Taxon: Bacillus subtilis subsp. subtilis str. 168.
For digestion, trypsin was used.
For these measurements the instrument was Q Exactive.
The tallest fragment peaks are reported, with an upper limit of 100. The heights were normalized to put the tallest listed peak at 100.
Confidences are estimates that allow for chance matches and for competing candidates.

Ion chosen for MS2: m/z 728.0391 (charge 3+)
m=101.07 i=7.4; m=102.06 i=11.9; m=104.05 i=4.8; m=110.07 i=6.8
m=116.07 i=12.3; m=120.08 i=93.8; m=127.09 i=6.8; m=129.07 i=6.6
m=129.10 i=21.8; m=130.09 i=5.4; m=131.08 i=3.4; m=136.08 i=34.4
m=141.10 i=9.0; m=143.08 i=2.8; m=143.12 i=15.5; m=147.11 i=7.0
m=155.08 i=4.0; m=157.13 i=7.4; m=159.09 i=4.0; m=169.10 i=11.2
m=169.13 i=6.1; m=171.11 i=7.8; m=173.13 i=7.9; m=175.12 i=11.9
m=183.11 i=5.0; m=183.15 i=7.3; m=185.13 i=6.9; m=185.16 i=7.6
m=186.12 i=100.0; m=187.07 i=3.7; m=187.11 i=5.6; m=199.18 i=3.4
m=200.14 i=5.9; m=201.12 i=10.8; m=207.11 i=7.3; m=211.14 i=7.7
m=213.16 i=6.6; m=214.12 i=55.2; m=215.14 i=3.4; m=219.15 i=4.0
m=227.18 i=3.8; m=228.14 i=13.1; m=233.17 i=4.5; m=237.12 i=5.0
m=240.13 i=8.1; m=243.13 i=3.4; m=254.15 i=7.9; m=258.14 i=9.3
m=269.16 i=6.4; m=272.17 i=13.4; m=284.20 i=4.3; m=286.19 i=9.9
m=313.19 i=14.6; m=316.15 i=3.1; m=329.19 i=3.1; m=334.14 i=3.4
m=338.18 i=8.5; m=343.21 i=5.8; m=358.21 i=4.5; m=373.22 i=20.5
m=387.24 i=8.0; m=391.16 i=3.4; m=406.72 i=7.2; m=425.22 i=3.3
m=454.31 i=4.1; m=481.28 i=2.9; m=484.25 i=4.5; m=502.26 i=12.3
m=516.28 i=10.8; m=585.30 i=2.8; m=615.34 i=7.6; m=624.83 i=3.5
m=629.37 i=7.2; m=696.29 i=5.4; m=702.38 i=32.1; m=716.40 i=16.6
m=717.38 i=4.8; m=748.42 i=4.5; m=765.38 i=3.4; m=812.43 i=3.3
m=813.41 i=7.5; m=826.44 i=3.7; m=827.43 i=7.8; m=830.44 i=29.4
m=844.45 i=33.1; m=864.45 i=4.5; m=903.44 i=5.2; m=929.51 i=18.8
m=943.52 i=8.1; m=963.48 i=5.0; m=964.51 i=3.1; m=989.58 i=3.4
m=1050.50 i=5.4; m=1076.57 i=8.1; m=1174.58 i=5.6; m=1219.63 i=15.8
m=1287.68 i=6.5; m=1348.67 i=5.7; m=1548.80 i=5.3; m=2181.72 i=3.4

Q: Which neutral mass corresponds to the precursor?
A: 2181.095 Da [(m/z − 1.00728) × 3].

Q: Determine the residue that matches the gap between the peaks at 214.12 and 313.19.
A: The step is 99.07; valine (V) has residue mass 99.07 and matches it.

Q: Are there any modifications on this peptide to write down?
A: Yes. Reportable: methylation on E10.

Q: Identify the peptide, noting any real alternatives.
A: NVVGTYSIEE[Methyl]FVQSLETPR
Confidence: fairly confident, 90%

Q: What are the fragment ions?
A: y1 +R = 175.12 | y2 +P = 272.17 | y3 +T = 373.22 | y4 +E = 502.26 | y5 +L = 615.34 | y6 +S = 702.38 | y7 +Q = 830.44 | y8 +V = 929.51 | y9 +F = 1076.57 | y10 +E[Methyl] = 1219.63 | y11 +E = 1348.67 | y13 +SI = 1548.80 | b2 +NV = 214.12 | b3 +V = 313.19 | b9 = 963.48 | y4-H2O = 484.25 | y7-H2O = 812.43 | y7-NH3 = 813.41 | y7-H2O++ = 406.72 | a2 = 186.12 | internal SI-CO = 173.13 | internal SI-H2O = 183.11 | internal VQ-CO = 200.14 | internal SI = 201.12 | internal IE-CO = 215.14 | internal VQ = 228.14 | internal VGT-H2O = 240.13 | internal IE = 243.13 | internal VGT = 258.14 | imm(Q) = 101.07 | imm(E) = 102.06 | imm(F) = 120.08 | imm(Y) = 136.08

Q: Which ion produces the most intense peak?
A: m/z 186.12 is labelled a2, which refers to the first 2 residues (NV), charge 1+, minus CO.

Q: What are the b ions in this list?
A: b2, b3 and b9.

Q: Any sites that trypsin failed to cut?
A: There are none.

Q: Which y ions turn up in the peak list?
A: y1, y2, y3, y4, y5, y6, y7, y8, y9, y10, y11 and y13.